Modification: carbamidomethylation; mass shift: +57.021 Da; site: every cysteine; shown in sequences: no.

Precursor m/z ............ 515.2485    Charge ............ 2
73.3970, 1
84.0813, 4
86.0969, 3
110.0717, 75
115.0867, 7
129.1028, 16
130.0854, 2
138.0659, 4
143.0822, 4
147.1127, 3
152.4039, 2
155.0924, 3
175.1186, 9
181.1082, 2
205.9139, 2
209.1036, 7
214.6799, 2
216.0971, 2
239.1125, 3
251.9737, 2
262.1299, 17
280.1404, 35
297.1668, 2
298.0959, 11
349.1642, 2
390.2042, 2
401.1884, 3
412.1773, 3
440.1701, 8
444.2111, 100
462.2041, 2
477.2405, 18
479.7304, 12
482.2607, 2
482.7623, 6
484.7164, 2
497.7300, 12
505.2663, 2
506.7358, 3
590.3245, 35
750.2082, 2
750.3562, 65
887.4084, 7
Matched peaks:
175.1186 y1
390.2042 y3
477.2405 y4
590.3245 y5
750.3562 y6
887.4084 y7
444.2111 y7(2+)
479.7304 y8(2+)
143.0822 b2
280.1404 b3
440.1701 b4
262.1299 b3-18
115.0867 a2
412.1773 a4
506.7358 precursor-17(2+)
181.1082 int. AH-28
209.1036 int. AH
216.0971 int. NT
298.0959 int. HC
86.0969 imm(L/I)
110.0717 imm(H)
Peptide candidates:
#1 AAHCISNTR	99%
PTMs: only the fixed ones | Elemental formula: C40H68N16O14S | Explained intensity: 84% | Backbone bonds with an ion: 7 of 8 | Protein: Chymotrypsin-C (CTRC, Q99895) | Protein positions: 72-80 | Specificity: one end was not made by the enzyme

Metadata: The protease used was trypsin.